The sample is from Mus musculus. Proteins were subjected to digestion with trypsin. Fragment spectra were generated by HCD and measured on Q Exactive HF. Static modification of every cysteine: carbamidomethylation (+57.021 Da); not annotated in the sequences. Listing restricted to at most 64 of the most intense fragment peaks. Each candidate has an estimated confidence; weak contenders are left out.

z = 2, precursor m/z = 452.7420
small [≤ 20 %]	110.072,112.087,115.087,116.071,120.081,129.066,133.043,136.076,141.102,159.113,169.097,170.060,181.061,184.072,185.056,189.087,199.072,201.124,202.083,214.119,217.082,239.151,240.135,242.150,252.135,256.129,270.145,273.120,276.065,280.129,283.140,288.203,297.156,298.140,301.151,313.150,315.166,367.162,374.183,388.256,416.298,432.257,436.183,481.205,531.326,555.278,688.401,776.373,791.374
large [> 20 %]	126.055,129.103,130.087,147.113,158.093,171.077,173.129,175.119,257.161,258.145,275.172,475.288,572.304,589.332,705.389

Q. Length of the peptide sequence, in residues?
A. 8 amino acid residues.

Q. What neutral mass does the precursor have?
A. The m/z less the proton mass (1.00728), all multiplied by 2, is 903.469 Da.

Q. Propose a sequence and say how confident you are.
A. ESVNSIQK (firm, 99%)

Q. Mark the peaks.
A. 258.15 y2-NH3, 129.10 y1-H2O, 589.33 y5, 130.09 y1-NH3, 147.11 y1, 275.17 y2, 572.30 y5-NH3, 257.16 y2-H2O, 475.29 y4, 199.07 b2-H2O, 315.17 NSI internal, 388.26 y3, 298.14 b3-H2O, 189.09 a2, 688.40 y6, 297.16 NSI-H2O internal, 283.14 SVN-H2O internal, 301.15 SVN internal, 217.08 b2

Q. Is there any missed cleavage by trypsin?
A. Zero missed sites.

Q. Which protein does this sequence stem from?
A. Carnitine O-acetyltransferase (Crat, P47934), residues 274 to 281.